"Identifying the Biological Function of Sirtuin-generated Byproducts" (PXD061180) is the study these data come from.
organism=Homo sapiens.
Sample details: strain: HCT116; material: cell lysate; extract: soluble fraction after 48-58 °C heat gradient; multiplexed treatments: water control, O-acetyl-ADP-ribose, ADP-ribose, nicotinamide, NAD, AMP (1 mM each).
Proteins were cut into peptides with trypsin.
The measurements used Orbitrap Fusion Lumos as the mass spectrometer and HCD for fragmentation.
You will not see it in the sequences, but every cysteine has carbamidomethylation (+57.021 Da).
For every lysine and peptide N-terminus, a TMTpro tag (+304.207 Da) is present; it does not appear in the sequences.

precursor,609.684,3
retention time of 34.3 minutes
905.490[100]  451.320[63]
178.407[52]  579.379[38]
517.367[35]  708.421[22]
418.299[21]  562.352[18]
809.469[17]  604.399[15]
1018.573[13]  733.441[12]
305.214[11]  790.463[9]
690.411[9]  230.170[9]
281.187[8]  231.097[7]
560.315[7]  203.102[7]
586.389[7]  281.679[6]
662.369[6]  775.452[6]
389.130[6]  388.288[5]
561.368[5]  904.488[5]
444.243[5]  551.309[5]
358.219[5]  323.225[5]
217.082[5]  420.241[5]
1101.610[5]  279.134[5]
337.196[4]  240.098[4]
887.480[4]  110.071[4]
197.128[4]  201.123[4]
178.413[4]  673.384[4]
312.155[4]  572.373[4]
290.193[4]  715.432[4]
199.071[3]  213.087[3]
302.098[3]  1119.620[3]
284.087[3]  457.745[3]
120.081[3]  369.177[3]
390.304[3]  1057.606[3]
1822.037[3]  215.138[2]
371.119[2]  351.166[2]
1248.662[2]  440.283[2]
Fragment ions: LT-H2O internal (197.128); SE-H2O internal (199.071); TE-CO internal (203.102); TE-H2O internal (213.087); LT internal (215.138); SE internal (217.082); TE internal (231.097); y2-NH3 2+ (281.679); EGD-H2O internal (284.087); y2 2+ (290.193); EGD internal (302.098); tag ion (305.214); SEGD internal (389.130); a1 (390.304); b1 (418.299); y1 (451.320); b2 (517.367); y2-H2O (561.368); y2-NH3 (562.352); y2 (579.379); b3-H2O (586.389); b3 (604.399); y3-H2O (690.411); y3 (708.421); b4-H2O (715.432); b4 (733.441); b5 (790.463); y4 (809.469); b6-H2O (887.480); b6 (905.490); b7 (1018.573); b8-H2O (1101.610); b8 (1119.620); b9 (1248.662)
Candidate: LVSEGDLTEQK
Estimated probability: 99%
Explained intensity: 72%
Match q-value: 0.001
Protein: Sister chromatid cohesion protein PDS5 homolog A (PDS5A, Q29RF7)
Protein's organism: Homo sapiens
Observed mass: 1826.030 Da
Cleavage: one end was not made by the enzyme